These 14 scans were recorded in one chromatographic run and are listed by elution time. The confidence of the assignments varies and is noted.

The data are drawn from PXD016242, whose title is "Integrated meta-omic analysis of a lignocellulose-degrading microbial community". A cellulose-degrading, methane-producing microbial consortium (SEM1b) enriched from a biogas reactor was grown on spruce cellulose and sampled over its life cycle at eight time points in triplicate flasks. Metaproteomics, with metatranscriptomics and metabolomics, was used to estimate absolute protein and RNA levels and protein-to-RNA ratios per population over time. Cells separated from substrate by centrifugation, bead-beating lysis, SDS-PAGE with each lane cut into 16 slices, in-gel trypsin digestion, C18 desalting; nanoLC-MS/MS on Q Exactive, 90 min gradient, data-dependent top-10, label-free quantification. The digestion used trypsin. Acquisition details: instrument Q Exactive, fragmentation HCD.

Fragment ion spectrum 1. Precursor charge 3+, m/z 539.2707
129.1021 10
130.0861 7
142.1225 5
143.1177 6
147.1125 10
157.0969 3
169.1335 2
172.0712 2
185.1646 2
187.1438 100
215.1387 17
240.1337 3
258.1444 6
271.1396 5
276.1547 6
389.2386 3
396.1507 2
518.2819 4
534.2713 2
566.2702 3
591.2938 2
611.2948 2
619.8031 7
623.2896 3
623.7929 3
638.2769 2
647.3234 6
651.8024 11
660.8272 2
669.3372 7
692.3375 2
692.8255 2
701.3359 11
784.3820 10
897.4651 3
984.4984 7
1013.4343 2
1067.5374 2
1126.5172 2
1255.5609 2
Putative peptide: no reliable match

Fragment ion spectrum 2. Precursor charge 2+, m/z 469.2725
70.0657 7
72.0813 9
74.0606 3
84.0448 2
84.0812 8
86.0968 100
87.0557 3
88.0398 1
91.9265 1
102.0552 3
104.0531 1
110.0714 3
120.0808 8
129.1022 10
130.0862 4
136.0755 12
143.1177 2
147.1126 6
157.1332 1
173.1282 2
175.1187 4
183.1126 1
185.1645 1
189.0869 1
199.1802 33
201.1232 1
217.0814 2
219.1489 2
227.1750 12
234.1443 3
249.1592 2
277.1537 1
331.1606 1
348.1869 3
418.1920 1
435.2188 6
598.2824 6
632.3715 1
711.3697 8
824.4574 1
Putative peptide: LLLYSNSK 0.99
Modifications: none
Chemical formula: C43H72N10O13
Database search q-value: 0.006
Organism: Acetivibrio thermocellus
Ions assigned:
84.0812: K-NH3 immonium
86.0968: L/I immonium
87.0557: N immonium
129.1022: y1-H2O
130.0862: y1-NH3
136.0755: Y immonium
147.1126: y1
199.1802: a2
227.1750: b2
234.1443: y2
249.1592: int(LY-CO)
277.1537: int(LY)
331.1606: y3-NH3
348.1869: y3
418.1920: y4-NH3
435.2188: y4
598.2824: y5
711.3697: y6
824.4574: y7

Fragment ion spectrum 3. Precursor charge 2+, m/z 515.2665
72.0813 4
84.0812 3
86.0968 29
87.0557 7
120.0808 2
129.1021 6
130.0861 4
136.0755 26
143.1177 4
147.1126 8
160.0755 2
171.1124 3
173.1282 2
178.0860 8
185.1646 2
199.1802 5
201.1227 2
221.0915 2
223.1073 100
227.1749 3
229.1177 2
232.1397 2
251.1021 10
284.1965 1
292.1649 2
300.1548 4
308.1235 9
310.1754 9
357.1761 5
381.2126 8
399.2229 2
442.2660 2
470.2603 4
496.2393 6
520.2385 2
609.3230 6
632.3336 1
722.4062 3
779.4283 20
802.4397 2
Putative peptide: SYGSDILFK 0.25
Ions assigned:
84.0812: K-NH3 immonium
86.0968: L/I immonium
120.0808: F immonium
129.1021: y1-H2O
130.0861: y1-NH3
136.0755: Y immonium
147.1126: y1
199.1802: int(IL-CO)
201.1227: int(DI-CO)
221.0915: int(YG)
223.1073: a2
227.1749: int(IL)
229.1177: int(DI)
251.1021: b2
308.1235: b3
381.2126: y7-H2O++
722.4062: y6
779.4283: y7

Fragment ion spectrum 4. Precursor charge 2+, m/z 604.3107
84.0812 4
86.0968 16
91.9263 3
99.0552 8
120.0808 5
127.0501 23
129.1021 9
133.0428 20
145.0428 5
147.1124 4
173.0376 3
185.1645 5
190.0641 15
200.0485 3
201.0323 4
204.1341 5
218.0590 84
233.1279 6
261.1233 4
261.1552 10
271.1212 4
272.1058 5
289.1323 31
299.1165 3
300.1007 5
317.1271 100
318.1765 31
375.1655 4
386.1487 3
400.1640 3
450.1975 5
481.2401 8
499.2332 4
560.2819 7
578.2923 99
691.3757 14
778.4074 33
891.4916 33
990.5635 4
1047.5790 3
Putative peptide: AVVTAGMPYGNK 0.80
Ions assigned:
84.0812: K-NH3 immonium
129.1021: y1-H2O
147.1124: y1
261.1552: y2
318.1765: y3
375.1655: y7-NH3++
481.2401: y4
560.2819: y11-NH3++
578.2923: y5

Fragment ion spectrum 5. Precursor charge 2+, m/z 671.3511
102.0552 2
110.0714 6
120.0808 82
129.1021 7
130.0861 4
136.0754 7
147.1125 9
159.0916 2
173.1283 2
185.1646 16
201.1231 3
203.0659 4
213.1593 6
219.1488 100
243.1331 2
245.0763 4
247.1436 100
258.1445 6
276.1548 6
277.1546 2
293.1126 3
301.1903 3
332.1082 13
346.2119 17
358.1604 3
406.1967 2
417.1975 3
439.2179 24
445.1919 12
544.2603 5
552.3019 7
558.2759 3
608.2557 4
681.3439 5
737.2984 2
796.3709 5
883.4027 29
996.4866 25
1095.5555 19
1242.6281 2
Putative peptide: unassigned

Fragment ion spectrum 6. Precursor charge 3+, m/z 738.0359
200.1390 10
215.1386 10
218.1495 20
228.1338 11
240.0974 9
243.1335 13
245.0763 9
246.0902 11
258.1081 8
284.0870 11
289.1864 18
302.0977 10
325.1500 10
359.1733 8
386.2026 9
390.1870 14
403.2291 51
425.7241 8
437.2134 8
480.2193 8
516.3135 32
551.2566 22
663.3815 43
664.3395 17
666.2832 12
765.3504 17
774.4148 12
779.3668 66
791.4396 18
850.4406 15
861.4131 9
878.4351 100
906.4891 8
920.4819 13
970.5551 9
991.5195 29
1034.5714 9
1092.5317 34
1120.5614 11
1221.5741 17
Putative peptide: none found
Seems to contain ions of: LGEHNIDVLEGNEQFINAAK [z=3] - y2 218.1495, y3 289.1864, y4 403.2291, b4 437.2134, y5 516.3135, b5 551.2566, y6 663.3815, b6 664.3395, b7 779.3668, y7 791.4396, b8 878.4351, y8 920.4819, b9 991.5195, b10 1120.5614

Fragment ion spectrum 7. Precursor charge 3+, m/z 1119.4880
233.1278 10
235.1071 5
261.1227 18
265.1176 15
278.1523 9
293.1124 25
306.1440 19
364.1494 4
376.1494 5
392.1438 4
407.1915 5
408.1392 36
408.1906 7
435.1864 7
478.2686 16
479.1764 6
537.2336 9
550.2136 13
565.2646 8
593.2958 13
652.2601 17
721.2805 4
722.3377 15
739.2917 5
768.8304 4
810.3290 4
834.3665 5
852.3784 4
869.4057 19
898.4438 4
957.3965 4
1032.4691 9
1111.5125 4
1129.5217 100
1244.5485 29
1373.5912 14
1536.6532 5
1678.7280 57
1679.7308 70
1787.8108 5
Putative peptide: no reliable match

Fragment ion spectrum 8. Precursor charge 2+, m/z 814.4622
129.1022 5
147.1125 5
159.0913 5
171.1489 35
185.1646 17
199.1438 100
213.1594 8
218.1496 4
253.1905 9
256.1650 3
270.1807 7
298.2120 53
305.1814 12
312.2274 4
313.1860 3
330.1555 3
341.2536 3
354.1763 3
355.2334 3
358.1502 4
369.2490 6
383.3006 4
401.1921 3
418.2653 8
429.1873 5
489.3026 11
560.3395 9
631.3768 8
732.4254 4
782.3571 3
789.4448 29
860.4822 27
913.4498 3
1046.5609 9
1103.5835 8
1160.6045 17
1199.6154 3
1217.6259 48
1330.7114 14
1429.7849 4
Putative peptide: VVIVGGGAGGLSTASNIR 0.90
Modifications: none
Chemical formula: C69H122N22O23
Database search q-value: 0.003
Ions assigned:
171.1489: a2
185.1646: int(VI-CO)
199.1438: b2
213.1594: int(VI)
270.1807: int(IVG)
312.2274: b3
369.2490: int(VIVG)
1046.5609: y11
1103.5835: y12
1160.6045: y13
1199.6154: y14-H2O
1217.6259: y14
1429.7849: y16

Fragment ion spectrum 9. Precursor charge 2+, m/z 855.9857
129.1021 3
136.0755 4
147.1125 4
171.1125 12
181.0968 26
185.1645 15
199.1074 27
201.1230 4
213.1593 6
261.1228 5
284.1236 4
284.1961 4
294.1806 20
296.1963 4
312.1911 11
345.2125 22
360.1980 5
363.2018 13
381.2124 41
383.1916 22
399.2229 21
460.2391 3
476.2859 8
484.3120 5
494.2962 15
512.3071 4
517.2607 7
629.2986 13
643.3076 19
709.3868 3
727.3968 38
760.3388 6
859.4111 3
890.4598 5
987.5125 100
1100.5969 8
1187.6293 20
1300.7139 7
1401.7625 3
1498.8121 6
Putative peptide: no confident match

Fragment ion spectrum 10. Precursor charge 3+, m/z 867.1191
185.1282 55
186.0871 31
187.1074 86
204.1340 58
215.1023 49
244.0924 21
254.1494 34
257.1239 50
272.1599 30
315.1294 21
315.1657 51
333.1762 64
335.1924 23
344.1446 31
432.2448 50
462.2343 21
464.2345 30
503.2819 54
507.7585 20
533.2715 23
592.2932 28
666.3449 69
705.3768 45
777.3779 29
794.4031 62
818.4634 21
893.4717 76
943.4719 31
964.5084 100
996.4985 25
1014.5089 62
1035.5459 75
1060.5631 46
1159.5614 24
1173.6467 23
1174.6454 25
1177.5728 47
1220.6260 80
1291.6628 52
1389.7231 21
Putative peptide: unidentified

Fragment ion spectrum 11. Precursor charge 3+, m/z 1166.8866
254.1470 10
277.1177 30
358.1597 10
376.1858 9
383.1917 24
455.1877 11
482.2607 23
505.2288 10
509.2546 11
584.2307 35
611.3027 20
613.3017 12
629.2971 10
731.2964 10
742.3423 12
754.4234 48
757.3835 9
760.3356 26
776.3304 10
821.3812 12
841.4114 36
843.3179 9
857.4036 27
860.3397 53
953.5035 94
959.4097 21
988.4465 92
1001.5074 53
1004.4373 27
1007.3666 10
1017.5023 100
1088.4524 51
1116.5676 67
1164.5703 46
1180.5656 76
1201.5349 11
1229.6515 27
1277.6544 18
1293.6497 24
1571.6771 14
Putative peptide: not identified

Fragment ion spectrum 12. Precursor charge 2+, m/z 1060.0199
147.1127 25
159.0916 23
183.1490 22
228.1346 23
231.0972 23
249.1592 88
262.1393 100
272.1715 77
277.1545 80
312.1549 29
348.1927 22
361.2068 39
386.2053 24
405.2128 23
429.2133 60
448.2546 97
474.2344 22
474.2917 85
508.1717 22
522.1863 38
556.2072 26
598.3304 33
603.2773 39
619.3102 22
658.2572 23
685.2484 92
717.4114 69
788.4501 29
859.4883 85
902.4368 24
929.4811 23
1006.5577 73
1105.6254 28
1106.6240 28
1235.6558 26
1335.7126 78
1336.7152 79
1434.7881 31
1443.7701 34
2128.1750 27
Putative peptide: none found

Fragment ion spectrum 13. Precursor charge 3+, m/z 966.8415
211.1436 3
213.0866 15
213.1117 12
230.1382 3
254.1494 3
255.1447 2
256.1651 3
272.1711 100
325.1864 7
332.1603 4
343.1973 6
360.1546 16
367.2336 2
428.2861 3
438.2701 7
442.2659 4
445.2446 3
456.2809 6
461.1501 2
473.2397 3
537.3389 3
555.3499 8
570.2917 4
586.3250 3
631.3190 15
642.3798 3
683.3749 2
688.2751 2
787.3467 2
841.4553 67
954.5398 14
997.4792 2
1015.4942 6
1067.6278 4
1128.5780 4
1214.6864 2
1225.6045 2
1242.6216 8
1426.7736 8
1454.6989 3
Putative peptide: no peptide assigned

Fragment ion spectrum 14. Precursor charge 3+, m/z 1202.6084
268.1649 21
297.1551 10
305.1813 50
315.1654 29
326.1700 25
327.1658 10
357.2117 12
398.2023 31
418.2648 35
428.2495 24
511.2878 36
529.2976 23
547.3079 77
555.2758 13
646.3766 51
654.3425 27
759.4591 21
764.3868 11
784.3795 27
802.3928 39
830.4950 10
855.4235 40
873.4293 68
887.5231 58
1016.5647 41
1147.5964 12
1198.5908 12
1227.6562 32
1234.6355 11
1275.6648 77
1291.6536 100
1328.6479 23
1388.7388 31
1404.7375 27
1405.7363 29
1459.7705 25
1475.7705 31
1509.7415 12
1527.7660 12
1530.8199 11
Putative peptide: unknown